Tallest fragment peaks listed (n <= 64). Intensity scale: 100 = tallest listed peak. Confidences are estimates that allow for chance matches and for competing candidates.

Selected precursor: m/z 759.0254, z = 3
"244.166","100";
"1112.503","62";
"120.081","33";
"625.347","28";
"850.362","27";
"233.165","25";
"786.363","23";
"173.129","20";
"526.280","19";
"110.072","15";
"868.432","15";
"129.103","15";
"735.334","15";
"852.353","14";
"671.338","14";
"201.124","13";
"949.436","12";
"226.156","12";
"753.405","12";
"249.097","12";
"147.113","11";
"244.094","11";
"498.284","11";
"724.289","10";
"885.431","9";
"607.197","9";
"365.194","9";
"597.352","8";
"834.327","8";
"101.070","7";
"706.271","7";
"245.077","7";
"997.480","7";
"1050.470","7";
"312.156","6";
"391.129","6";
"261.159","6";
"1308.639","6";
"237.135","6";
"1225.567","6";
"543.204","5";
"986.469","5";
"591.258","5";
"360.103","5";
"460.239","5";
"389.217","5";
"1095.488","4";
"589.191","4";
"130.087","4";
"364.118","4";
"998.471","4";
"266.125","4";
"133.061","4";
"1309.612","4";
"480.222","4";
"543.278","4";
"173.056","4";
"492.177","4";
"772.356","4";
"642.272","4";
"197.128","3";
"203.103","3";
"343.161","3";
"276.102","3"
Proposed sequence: FIQHVQDEDLTVDGAM(+15.99)TDPK - 0.99
Modifications: oxidation on M16
Formula: C97H151N25O36S
Calculated monoisotopic mass: 2274.0474 Da
Share of listed intensity explained: 83%
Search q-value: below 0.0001
Source protein: 4-hydroxybutyryl-CoA dehydratase/vinylacetyl-CoA-Delta-isomerase (HMPREF9195_01869, A0AA87NQI7)
Precursor neutral mass: 2274.054 Da
Ions assigned:
imm. Q 101.070
imm. H 110.072
imm. F 120.081
y1-H2O 129.103
y1-NH3 130.087
y1 147.113
int DG 173.056
int TV-CO 173.129
int TV 201.124
y2-H2O 226.156
a2 233.165
int HV 237.135
int QD 244.094
y2 244.166
int DE 245.077
b2 261.159
int QH 266.125
int GAM(+15.99) 276.102
int VQD 343.161
int DED 360.103
int M(+15.99)TD 364.118
int QHV 365.194
b3 389.217
int DGAM(+15.99) 391.129
y4 460.239
int HVQD 480.222
a4 498.284
b4 526.280
y5-CH4SO 543.278
a5 597.352
b5 625.347
y7-CH4SO 671.338
y7 735.334
b6 753.405
y8-CH4SO 786.363
y8 850.362
b7 868.432
y9-CH4SO 885.431
y9 949.436
b8 997.480
y10 1050.470
b9-NH3 1095.488
b9 1112.503
b11-NH3 1309.612

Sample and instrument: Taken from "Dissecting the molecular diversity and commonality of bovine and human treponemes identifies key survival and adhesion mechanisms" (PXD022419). Proteins were proteolysed with trypsin. These spectra were measured on Q Exactive.